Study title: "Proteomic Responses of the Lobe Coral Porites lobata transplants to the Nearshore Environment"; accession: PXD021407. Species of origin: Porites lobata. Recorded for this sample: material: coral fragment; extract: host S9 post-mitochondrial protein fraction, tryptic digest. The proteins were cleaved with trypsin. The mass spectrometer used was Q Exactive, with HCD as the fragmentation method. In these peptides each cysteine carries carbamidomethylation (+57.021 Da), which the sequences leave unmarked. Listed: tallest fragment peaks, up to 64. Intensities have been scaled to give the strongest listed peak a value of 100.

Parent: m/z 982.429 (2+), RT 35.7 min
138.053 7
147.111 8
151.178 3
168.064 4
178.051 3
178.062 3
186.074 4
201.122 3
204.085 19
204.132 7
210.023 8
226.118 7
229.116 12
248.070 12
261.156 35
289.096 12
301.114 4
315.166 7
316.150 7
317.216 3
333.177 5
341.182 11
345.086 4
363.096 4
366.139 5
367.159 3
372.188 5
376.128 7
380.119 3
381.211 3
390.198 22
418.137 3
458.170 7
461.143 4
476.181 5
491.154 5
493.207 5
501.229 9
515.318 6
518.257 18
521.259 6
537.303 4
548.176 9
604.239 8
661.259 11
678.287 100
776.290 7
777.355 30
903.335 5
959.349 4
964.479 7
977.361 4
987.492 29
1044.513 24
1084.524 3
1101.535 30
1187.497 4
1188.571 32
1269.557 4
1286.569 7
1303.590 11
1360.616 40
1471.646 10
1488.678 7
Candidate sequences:
* IDSCQGDSGGPLVCQEGGK | almost certain
Theoretical neutral mass: 1962.8411 Da; Intensity explained: 78%; Bonds covered: 16 of 18; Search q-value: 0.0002; Species: Porites lobata
Peak assignments:
138.053 7 none
147.111 8 y1
151.178 3 none
168.064 4 none
178.051 3 none
178.062 3 none
186.074 4 none
201.122 3 a2
204.085 19 none
204.132 7 y2
210.023 8 none
226.118 7 none
229.116 12 b2
248.070 12 internal SC
261.156 35 y3
289.096 12 internal CQ
301.114 4 internal QGD
315.166 7 none
316.150 7 b3
317.216 3 none
333.177 5 none
341.182 11 none
345.086 4 internal DSC-H2O
363.096 4 internal DSC
366.139 5 none
367.159 3 none
372.188 5 y4-H2O
376.128 7 internal SCQ
380.119 3 none
381.211 3 none
390.198 22 y4
418.137 3 internal CQE
458.170 7 b4-H2O
461.143 4 internal CQGD
476.181 5 b4
491.154 5 internal DSCQ
493.207 5 none
501.229 9 y5-NH3
515.318 6 none
518.257 18 y5
521.259 6 none
537.303 4 none
548.176 9 none
604.239 8 b5
661.259 11 b6
678.287 100 y6
776.290 7 b7
777.355 30 y7
903.335 5 none
959.349 4 b10-H2O
964.479 7 none
977.361 4 b10
987.492 29 y9
1044.513 24 y10
1084.524 3 none
1101.535 30 y11
1187.497 4 b12
1188.571 32 y12
1269.557 4 none
1286.569 7 b13
1303.590 11 y13
1360.616 40 y14
1471.646 10 y15-NH3
1488.678 7 y15